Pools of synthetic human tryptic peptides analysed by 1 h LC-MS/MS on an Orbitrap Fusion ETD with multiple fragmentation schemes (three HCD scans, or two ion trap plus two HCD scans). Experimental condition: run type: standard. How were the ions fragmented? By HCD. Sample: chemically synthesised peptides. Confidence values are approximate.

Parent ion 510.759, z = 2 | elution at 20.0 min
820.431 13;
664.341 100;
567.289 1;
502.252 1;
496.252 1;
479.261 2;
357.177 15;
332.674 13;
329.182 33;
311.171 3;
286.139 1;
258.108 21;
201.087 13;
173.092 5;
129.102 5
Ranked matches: {"AEGVPASAYR": "very strong, 99%"}
Formula: C44H69N13O15; Calculated monoisotopic mass: 1019.5036 Da; Share of listed intensity explained: 95%; Bond coverage: 5 of 9; Observed mass: 1019.503 Da; Residues whose order the peaks leave open: A1-E2, S7-R10
Fragment ions:
- 496.252: y(4)
- 567.289: y(5)
- 664.341: y(6)
- 332.674: y(6)^2+
- 820.431: y(8)
- 201.087: b(2)
- 258.108: b(3)
- 357.177: b(4)
- 173.092: a(2)
- 329.182: a(4)
- 286.139: int. EGV